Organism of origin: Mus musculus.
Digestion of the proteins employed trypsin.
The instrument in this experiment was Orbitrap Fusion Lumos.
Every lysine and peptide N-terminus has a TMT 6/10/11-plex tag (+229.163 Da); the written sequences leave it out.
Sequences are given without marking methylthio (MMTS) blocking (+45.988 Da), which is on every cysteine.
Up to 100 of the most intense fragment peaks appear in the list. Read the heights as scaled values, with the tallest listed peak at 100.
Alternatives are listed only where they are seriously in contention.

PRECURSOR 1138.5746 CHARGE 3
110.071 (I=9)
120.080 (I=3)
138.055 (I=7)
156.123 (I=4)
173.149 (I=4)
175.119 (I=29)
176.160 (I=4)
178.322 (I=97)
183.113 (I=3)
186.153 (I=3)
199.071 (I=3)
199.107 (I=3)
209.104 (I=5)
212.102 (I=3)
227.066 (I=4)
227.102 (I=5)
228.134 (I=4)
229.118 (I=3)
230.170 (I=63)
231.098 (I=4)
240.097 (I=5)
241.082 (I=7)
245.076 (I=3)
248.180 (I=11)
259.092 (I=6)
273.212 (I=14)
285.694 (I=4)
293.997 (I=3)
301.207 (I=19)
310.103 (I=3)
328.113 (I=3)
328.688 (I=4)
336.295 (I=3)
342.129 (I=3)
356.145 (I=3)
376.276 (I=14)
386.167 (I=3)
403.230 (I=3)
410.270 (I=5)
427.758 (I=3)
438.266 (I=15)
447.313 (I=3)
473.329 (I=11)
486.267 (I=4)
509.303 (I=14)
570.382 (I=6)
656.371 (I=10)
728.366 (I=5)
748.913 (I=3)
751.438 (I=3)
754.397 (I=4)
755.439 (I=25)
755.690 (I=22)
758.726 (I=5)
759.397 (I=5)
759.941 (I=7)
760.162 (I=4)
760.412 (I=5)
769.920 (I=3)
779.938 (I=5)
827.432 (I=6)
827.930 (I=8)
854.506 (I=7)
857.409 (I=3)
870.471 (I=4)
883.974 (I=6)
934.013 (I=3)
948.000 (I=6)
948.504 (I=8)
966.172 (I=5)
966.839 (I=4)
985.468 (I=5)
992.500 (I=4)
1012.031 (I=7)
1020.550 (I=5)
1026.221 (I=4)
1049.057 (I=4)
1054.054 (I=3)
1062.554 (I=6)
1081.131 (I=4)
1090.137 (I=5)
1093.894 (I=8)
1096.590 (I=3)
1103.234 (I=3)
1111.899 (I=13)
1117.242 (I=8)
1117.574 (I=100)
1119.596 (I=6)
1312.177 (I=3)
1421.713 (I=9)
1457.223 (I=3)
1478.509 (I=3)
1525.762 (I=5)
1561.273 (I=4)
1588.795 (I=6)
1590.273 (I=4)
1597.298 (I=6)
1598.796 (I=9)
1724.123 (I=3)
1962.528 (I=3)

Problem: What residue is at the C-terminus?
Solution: R, that is, arginine.

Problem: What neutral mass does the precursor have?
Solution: By the relation M = (m/z − 1.00728) × 3, M is 3412.702 Da.

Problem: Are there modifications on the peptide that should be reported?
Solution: Yes. On the peptide: oxidation on M23.

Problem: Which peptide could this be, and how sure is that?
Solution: AHAFVVQQREEELQQTLQQEQNM(+15.99)LDR (prob. 99%)

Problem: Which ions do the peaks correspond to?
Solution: 110.07 = immonium H | 120.08 = immonium F | 175.12 = y1 | 230.17 = cleaved tag | 273.21 = a1 | 301.21 = b1 | 328.69 = b4 2+ | 386.17 = int QQE | 403.23 = y3 | 410.27 = a2 | 427.76 = b6 2+ | 438.27 = b2 | 486.27 = y4-CH4SO | 509.30 = b3 | 656.37 = b4 | 728.37 = y6-CH4SO | 754.40 = b11-NH3 2+ | 755.44 = b5 | 827.43 = b12 2+ | 827.93 = b12 2+ 13C | 854.51 = b6 | 857.41 = y7-CH4SO | 883.97 = b13 2+ | 948.00 = b14 2+ | 948.50 = b14 2+ 13C | 985.47 = y8-CH4SO | 1012.03 = b15 2+ | 1062.55 = b16 2+ | 1117.24 = prec-CH4SO 3+

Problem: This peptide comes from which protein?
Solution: Plectin (Plec, Q9QXS1), residues 2198 to 2223.

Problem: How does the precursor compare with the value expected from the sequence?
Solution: Calc. m/z 1138.5738, error +0.7 ppm.

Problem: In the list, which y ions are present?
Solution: y1 and y3.

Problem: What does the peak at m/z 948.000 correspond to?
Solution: Ion b14 2+ is the peak at m/z 948.000: the first 14 residues (AHAFVVQQREEELQ), charge 2+.